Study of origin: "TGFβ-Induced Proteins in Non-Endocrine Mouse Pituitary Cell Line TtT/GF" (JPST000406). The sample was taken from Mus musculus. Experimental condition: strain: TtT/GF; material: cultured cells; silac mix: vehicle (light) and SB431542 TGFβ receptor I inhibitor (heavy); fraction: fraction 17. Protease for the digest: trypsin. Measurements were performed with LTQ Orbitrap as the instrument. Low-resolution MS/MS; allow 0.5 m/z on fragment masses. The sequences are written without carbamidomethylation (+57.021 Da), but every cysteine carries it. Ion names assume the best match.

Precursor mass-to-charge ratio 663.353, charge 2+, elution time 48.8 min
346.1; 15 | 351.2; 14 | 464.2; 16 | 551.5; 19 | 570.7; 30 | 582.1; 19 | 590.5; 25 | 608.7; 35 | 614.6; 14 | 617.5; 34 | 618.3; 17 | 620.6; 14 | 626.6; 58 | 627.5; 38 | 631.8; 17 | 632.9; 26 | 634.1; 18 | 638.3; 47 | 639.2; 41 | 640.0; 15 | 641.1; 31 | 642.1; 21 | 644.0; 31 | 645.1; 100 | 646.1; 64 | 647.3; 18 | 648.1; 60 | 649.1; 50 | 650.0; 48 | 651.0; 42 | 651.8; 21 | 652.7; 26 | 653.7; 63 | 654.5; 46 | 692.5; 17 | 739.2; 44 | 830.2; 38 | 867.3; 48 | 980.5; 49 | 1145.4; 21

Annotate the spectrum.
{"351.2": "y3", "464.2": "y4", "551.5": "y5", "638.3": "y6", "739.2": "y7", "867.3": "y8", "980.5": "y9", "570.7": "y10²⁺", "346.1": "b3", "1145.4": "b11"}

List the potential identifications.
NACLQTSSLAVR[Label:13C(6)]
Confidence: high, 99%
Close rivals: none

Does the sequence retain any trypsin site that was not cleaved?
Missed cleavages: none.